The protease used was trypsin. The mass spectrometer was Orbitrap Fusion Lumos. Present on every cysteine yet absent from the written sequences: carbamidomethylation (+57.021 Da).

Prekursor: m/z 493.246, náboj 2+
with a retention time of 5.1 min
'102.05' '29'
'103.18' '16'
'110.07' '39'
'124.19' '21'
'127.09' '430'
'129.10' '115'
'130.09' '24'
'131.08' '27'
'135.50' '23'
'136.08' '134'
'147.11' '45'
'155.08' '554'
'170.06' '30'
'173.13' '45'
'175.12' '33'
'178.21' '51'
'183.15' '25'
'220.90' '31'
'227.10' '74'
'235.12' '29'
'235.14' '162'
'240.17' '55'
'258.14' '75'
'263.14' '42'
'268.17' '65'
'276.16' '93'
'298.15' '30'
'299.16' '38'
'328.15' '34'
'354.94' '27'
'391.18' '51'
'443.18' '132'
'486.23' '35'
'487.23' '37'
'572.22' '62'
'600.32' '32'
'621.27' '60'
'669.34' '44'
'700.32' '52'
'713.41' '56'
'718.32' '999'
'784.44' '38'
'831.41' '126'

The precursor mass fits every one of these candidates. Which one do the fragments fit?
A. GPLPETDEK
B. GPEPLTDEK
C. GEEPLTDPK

GPLPETDEK, choice A. Matching the b and y ions to the spectrum gives 8 for A, 5 for B and 1 for C.

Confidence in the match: firm
Fragment annotation: imm(E) = 102.05; a2 = 127.09; y1-H2O = 129.10; y1-NH3 = 130.09; y1 = 147.11; b2 = 155.08; int(PE) = 227.10; a3 = 240.17; y2-H2O = 258.14; b3 = 268.17; y2 = 276.16; int(PET) = 328.15; y3 = 391.18; int(PETD) = 443.18; int(PETDE) = 572.22; y5 = 621.27; y6-H2O = 700.32; y6 = 718.32; y7 = 831.41